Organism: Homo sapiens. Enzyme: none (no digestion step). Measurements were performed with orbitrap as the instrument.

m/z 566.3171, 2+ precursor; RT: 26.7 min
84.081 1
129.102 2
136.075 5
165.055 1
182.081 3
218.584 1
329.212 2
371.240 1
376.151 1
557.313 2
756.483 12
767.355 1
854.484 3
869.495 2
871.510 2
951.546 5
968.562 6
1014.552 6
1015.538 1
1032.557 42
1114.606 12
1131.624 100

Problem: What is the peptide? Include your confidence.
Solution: {"YPDKTRPRV": "almost certain"}

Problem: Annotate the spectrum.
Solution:
ion	m/z
imm(K-NH3)	84.081
imm(Y)	136.075
y3	371.240
b3	376.151
precursor-H2O^2	557.313
y6	756.483
y7-NH3	854.484
y7	871.510
y8	968.562
b8	1014.552
precursor	1131.624

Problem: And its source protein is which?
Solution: Histone acetyltransferase type B catalytic subunit (HAT1, O14929), residues 230 to 238.

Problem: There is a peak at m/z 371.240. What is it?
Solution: What appears at m/z 371.240 is y3, namely the last 3 residues (PRV), charge 1+.

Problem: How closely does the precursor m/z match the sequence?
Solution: Theory gives m/z 566.3171; the error is then 0.0 ppm.